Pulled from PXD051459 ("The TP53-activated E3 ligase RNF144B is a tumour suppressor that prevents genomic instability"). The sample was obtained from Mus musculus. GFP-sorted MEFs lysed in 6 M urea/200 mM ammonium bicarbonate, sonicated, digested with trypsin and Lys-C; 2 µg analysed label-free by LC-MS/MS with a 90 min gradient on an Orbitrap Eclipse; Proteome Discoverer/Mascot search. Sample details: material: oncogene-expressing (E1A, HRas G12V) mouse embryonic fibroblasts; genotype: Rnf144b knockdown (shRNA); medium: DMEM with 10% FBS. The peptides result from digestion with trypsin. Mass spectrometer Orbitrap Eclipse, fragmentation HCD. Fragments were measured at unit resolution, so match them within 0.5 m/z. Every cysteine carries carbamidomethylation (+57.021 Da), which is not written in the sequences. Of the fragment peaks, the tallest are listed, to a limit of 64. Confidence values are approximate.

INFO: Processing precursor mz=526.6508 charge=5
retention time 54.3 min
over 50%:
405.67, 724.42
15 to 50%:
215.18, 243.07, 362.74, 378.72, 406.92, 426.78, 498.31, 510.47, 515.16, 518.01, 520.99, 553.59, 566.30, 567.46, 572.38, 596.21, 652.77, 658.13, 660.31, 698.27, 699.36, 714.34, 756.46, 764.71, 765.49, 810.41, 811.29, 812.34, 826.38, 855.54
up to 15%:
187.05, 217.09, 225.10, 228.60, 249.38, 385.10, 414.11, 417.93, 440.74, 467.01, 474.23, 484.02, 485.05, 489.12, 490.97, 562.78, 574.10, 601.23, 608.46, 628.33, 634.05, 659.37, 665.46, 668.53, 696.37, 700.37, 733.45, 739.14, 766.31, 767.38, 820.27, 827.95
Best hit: SHCVDDNSWTLVEHHPQLGLER
Reliability: 99%
Runners-up: nothing close
Backbone bonds with an ion: 4 of 21; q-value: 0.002; Protein match: Growth factor receptor-bound protein 10 (Grb10, Q60760); Taxon: Mus musculus; Order not fixed by the main ion series: S1-H2, V4-H15, P16-L18, G19-R22
Identified fragments:
474.23  y4
812.34  y7 +PQL
225.10  b2 +SH
385.10  b3 +C
658.13  y11++ or b11++
714.34  b6 or y12++